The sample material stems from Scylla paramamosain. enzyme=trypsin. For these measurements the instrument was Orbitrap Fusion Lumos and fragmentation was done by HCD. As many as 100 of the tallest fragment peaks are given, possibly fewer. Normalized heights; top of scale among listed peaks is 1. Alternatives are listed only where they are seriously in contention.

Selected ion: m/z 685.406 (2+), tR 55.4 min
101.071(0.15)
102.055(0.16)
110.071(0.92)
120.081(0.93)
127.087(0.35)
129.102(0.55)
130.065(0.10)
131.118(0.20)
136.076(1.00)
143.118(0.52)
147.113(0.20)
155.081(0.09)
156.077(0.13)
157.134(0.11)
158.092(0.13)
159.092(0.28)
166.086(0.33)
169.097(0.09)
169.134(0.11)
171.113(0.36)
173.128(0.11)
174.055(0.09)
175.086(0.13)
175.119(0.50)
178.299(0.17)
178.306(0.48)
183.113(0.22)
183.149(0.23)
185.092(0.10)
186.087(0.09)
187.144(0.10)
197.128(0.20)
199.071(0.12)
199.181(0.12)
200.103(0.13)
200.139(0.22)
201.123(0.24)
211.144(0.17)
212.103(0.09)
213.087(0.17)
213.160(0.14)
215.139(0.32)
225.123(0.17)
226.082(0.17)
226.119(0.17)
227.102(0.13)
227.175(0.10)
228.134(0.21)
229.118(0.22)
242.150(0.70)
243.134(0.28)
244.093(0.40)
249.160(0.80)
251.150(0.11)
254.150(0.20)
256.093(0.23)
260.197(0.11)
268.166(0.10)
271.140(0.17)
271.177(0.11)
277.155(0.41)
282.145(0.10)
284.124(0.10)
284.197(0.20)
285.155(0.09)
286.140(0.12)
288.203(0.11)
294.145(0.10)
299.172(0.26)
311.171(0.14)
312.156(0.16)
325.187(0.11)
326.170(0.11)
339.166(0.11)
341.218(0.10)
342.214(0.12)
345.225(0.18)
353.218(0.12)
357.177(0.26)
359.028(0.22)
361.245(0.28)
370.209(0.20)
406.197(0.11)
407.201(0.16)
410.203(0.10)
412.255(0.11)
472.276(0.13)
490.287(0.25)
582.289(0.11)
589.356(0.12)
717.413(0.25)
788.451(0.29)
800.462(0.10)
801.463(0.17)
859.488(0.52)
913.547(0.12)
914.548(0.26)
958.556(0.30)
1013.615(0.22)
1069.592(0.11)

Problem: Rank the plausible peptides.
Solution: GILQVAAGAVETLK [0.99]

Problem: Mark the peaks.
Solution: 101.071 immonium Q; 102.055 immonium E; 129.102 y1-H2O; 143.118 a2; 147.113 y1; 171.113 b2; 260.197 y2; 284.197 b3; 361.245 y3; 412.255 b4; 472.276 y4-H2O; 490.287 y4; 589.356 y5; 717.413 y7; 788.451 y8; 859.488 y9; 958.556 y10; 1069.592 y11-NH3

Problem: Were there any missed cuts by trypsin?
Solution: None.

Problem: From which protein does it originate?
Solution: Argininosuccinate lyase (O3P69_008110, A0AAW0T088), residues 347 to 360.

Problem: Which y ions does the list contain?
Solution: y1, y2, y3, y4, y5, y7, y8, y9 and y10.